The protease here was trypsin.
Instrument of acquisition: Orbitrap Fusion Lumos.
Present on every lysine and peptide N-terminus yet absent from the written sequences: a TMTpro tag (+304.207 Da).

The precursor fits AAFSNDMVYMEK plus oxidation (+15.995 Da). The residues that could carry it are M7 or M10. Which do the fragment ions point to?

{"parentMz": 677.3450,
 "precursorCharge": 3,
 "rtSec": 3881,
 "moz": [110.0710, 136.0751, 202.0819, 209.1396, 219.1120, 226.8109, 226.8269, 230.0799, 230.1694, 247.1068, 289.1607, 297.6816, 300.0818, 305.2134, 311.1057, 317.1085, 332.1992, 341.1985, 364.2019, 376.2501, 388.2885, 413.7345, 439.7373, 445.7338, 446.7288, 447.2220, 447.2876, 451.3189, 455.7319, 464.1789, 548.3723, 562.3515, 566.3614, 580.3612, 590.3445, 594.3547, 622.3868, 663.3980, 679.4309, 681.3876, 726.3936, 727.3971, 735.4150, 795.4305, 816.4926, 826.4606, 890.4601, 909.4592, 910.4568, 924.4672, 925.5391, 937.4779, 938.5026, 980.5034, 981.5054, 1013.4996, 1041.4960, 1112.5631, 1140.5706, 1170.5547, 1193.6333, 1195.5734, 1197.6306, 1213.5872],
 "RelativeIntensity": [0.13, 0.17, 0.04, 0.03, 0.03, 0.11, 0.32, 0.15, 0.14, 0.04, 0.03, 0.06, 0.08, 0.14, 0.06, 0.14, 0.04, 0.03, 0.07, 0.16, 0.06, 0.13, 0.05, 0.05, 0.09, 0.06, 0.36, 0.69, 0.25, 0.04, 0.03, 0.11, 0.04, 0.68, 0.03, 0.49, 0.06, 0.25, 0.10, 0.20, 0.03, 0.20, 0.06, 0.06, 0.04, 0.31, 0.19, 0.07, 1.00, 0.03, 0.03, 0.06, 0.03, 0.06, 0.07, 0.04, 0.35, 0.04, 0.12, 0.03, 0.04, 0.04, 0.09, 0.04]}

Answer: M10 (AAFSNDMVYM[+15.9949]EK). Supporting ion data: y3 at 727.3971, y4 at 890.4601 and b7 at 1041.4960. Fit: M10, not M7.

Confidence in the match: very strong, 99%
Ions assigned:
136.0751 Y immonium
202.0819 internal-SN
219.1120 internal-AF
305.2134 intact tag
311.1057 internal-YM[+15.9949]
317.1085 internal-SND
364.2019 y3²⁺
376.2501 b1
413.7345 y4-CH4SO²⁺
445.7338 y4²⁺
447.2876 b2
451.3189 y1
464.1789 internal-FSND
562.3515 y2-H2O
566.3614 a3
580.3612 y2
594.3547 b3
663.3980 y3-CH4SO
681.3876 b4
727.3971 y3
795.4305 b5
826.4606 y4-CH4SO
890.4601 y4
910.4568 b6
1013.4996 a7
1041.4960 b7
1112.5631 a8
1140.5706 b8